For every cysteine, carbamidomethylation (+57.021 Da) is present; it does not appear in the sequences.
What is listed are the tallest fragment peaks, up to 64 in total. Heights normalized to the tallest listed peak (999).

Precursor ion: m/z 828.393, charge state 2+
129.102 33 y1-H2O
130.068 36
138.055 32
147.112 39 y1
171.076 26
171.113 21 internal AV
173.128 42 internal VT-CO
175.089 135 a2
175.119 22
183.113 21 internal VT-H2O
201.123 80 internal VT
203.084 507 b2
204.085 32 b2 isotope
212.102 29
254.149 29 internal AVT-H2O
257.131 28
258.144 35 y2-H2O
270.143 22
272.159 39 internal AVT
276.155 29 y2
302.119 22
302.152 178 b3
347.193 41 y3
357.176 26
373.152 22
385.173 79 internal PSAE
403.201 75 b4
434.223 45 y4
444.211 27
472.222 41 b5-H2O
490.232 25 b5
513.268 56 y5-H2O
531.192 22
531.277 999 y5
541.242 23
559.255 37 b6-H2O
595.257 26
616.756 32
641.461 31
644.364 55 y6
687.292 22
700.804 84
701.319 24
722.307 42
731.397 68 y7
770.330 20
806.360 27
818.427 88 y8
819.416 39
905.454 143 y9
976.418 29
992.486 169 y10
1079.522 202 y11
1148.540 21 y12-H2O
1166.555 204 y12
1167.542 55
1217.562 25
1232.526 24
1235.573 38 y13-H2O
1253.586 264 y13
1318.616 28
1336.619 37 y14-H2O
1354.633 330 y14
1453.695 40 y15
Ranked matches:
* MAVTSSSSSSSIPSAEK: almost certain, 99%
Modifications: none; Formula: C66H114N18O29S; Bonds covered: 15 of 16; Residues the ladder does not order: M1-A2

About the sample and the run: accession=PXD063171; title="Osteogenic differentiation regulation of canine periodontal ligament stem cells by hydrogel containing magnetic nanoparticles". This sample is of Canis lupus lupus origin. Sample conditions: material: periodontal ligament stem cells. Proteins were proteolysed with trypsin. Measured on Q Exactive.